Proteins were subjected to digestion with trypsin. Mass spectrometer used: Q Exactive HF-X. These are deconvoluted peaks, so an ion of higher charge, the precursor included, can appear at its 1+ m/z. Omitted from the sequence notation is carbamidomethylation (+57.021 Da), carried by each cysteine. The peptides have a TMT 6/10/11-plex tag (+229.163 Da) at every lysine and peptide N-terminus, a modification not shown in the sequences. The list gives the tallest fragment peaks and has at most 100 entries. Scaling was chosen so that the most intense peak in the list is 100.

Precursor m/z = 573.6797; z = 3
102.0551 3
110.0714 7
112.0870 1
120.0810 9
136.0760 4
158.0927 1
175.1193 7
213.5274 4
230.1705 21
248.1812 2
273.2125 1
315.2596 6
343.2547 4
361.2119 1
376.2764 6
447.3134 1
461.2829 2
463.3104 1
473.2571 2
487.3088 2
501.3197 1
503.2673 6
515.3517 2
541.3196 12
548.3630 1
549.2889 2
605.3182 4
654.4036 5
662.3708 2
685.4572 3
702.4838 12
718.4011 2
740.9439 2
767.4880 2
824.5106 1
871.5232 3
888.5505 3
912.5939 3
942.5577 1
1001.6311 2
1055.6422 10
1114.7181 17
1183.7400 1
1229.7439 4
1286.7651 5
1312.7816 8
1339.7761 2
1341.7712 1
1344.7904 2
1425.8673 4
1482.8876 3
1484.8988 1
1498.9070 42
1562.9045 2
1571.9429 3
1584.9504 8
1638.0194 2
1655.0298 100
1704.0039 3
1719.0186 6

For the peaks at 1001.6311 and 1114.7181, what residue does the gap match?
Difference 113.0870, in line with leucine or isoleucine (L/I) (residue mass 113.0841).

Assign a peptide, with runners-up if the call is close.
LM[+15.9949]DLLGEGLKR (0.99)

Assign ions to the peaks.
175.1193: y1 | 702.4838: y4 | 888.5505: y6 | 1001.6311: y7 | 501.3197: y7(2+) | 1114.7181: y8 | 1229.7439: y9 | 343.2547: b1 | 605.3182: b3 | 718.4011: b4 | 158.0927: y1-17 | 515.3517: y2-17 | 685.4572: y4-17 | 871.5232: y6-17 | 1312.7816: y10-64 | 541.3196: b3-64 | 654.4036: b4-64 | 767.4880: b5-64 | 824.5106: b6-64 | 315.2596: a1 | 1719.0186: prec | 102.0551: imm E | 112.0870: imm R-17 | 230.1705: tag ion

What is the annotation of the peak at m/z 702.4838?
The identity of the m/z 702.4838 peak is y4: the last 4 residues (GLKR), charge 1+.

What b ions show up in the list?
b1, b3 and b4.

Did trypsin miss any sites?
Number missed: 1, directly after K10.

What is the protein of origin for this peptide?
Arginine--tRNA ligase, cytoplasmic (RARS1, P54136), residues 462 to 472.